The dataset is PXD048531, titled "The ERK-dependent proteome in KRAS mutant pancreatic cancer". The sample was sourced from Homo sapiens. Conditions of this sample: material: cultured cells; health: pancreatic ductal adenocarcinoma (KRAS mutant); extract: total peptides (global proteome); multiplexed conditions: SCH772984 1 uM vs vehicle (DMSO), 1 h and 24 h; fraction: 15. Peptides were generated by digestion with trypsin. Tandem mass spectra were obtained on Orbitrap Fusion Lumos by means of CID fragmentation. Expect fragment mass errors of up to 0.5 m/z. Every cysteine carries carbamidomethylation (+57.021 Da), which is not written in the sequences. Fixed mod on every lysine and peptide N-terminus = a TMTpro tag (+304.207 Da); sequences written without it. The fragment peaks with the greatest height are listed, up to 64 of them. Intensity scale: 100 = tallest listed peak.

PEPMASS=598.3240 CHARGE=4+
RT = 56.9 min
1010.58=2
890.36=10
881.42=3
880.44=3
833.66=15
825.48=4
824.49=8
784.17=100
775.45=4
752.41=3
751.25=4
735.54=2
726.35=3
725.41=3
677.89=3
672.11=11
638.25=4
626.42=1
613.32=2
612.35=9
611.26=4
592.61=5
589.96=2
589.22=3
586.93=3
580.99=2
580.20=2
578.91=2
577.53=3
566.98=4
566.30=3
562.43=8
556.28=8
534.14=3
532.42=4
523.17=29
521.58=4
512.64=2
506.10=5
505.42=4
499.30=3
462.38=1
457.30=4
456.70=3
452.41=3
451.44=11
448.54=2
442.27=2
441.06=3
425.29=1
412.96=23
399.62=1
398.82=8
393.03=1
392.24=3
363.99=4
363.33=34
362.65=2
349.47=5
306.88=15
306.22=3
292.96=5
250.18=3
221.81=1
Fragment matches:
ion	m/z
b3++	306.88
b4++	363.33
b5++	412.96
b2	499.30
y13+++	523.17
y14+++	556.28
b3	612.35
b3 iso1	613.32
y11++	677.89
b4	725.41
y12++	735.54
y13++	784.17
b5	824.49
b5 iso1	825.48
y14++	833.66
y15++	890.36
Proposed peptide: HGLLVPN[Deamidated]NTTDQELQHIR, probability 0.70; HGLLVPNN[Deamidated]TTDQELQHIR, probability 0.20
Protein: Eukaryotic translation initiation factor 6 (EIF6, P56537); Residues: 68-85; Neutral mass: 2389.267 Da